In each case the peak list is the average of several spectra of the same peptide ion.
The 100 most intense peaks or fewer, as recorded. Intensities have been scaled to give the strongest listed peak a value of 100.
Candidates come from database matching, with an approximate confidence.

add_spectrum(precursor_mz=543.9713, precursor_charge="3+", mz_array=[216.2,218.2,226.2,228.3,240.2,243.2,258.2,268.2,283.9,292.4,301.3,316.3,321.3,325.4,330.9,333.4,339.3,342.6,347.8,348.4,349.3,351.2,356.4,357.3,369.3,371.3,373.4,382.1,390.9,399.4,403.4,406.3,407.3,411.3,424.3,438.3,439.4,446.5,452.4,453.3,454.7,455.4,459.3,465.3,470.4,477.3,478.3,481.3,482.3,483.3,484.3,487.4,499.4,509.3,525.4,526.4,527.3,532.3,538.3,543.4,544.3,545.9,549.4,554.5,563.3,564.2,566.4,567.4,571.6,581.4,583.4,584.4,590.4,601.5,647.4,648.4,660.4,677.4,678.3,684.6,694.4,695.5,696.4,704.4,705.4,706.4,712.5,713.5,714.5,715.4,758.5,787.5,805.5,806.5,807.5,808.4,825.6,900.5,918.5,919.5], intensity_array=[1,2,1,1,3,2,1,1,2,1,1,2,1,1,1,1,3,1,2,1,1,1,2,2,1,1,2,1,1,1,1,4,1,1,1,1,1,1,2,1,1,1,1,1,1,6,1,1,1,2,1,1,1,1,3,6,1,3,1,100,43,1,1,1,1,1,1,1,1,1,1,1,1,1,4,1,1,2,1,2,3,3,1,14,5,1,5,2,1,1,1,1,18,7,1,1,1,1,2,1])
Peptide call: EKVINQLTGGLAGMAK
Confidence: 0.99
Formula: C70H124N20O22S
Monoisotopic mass: 1628.8920 Da
Intensity explained: 30%
Bond coverage: 12 of 15
Residues whose order the peaks leave open: E1-K2, V3-I4, A15-K16
Matched peaks: 805.5 y9; 704.4 y8; 806.5 y9 isotope; 477.3 y5; 712.5 b6; 705.4 y8 isotope; 406.3 y4; 647.4 y7; 695.5 b6-NH3; 240.2 b2-H2O; 339.3 b3-H2O; 694.4 b6-H2O; 452.4 b4-H2O; 713.5 b6 isotope; 218.2 y2; 918.5 y10; 483.3 b9-H2O(2+); 590.4 y6; 478.3 y5 isotope; 648.4 y7 isotope; 566.4 b5-H2O; 696.4 b6-NH3 isotope; 825.6 b7; 584.4 b5; 470.4 b4; 349.3 y3; 407.3 y4 isotope; 258.2 b2; 919.5 y10 isotope; 453.3 b4-H2O isotope

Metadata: Sample source (organism): Escherichia coli. Acquired with HCD fragmentation. Fragment masses are of low resolution, good to about 0.5 m/z.